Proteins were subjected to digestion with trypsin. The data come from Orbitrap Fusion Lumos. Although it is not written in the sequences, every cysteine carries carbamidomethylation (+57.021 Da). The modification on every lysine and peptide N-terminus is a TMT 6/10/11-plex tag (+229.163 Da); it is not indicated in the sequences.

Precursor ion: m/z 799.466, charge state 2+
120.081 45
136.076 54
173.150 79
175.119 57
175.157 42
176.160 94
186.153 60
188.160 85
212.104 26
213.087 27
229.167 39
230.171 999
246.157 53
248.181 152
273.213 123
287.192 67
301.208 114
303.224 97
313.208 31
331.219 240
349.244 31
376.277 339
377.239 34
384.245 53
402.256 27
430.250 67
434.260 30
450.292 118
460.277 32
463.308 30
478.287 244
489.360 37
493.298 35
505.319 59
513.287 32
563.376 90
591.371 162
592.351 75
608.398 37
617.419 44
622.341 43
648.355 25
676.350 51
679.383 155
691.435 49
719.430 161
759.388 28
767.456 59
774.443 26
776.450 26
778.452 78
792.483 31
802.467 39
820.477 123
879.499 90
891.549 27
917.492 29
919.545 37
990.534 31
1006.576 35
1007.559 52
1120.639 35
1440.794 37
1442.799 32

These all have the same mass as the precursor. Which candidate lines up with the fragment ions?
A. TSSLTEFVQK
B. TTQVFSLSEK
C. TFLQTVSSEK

C; TFLQTVSSEK.

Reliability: 99%
Assignments: 376.277 [y1], 505.319 [y2], 592.351 [y3], 679.383 [y4], 778.452 [y5], 879.499 [y6], 1007.559 [y7], 1120.639 [y8], 331.219 [b1], 478.287 [b2], 591.371 [b3], 719.430 [b4], 820.477 [b5], 919.545 [b6], 1006.576 [b7], 990.534 [y7-NH3], 460.277 [b2-H2O], 802.467 [b5-H2O], 303.224 [a1], 450.292 [a2], 563.376 [a3], 691.435 [a4], 792.483 [a5], 891.549 [a6], 120.081 [imm F], 230.171 [tag ion]